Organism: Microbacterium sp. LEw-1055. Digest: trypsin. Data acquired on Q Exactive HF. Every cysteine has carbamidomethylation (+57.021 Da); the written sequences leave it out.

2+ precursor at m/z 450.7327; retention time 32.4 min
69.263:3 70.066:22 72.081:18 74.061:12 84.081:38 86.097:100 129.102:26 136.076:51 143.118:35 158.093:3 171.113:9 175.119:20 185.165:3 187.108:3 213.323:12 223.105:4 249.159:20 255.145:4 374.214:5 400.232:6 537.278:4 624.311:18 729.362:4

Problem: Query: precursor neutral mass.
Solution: First m/z − 1.00728, then × 2: 899.451 Da.

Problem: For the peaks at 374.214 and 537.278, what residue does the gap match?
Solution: The observed gap, 163.064, agrees with the residue mass of tyrosine (Y), 163.063.

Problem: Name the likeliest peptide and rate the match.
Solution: IYSYGAAR (0.99)

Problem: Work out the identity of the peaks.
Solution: {"imm. L/I": 86.097, "imm. Y": 136.076, "y1-17": 158.093, "y1": 175.119, "a2": 249.159, "y4": 374.214, "y5": 537.278, "y6": 624.311}